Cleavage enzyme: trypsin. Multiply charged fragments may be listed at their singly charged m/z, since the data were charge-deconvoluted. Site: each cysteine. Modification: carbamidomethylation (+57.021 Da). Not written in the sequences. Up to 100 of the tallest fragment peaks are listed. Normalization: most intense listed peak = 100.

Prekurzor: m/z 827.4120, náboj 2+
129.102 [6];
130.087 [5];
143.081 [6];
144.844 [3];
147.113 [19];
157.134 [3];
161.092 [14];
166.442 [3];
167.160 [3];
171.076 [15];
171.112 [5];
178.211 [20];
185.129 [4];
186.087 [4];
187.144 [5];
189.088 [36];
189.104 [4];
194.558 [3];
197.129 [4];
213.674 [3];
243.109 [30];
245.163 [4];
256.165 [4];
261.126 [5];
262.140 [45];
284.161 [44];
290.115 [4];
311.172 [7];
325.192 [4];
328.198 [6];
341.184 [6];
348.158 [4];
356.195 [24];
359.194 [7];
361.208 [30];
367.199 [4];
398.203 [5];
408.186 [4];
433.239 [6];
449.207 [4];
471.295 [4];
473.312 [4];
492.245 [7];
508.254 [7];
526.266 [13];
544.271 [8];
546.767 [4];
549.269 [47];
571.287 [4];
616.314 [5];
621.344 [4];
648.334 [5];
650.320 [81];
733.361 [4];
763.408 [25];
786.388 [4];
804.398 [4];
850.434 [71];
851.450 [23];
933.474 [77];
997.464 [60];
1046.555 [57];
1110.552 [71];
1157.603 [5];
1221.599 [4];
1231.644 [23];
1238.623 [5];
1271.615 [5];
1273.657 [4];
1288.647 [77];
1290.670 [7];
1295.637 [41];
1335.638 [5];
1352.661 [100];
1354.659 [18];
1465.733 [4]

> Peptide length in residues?
Residues: 16.

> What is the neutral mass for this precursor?
That works out to 1652.809 Da: (m/z − 1.00728) × 2.

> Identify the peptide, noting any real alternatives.
#1 STIGGQIM[+15.9949]SLTGMVDK (confidence 0.99)

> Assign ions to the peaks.
129.102	y1-H2O
130.087	y1-NH3
147.113	y1
161.092	a2
171.076	b2-H2O
171.112	int IG
186.087	int GQ
189.088	b2
243.109	int GGQ
261.126	int IM[+15.9949]
262.140	y2
284.161	b3-H2O
290.115	int TGM
341.184	b4-H2O
348.158	int IM[+15.9949]S
356.195	int IGGQ
359.194	b4
361.208	y3
398.203	b5-H2O
449.207	int M[+15.9949]SLT
492.245	y4
526.266	b6-H2O
544.271	b6
546.767	y10-H2O++
549.269	y5
650.320	y6
733.361	y14++
763.408	y7
786.388	b8-H2O
804.398	b8
850.434	y8
933.474	y9-CH4SO
997.464	y9
1046.555	y10-CH4SO
1110.552	y10
1221.599	y11-NH3
1231.644	y12-CH4SO
1238.623	y11
1295.637	y12
1335.638	y13-NH3
1352.661	y13
1465.733	y14

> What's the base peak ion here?
The peak at m/z 1352.661 belongs to y13, i.e. the last 13 residues (GGQIMSLTGMVDK), charge 1+.

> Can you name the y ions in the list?
y1, y2, y3, y4, y5, y6, y7, y8, y9, y10, y11, y12, y13 and y14.

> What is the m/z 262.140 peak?
The ion y2 gives the peak at m/z 262.140; it corresponds to the last 2 residues (DK), charge 1+.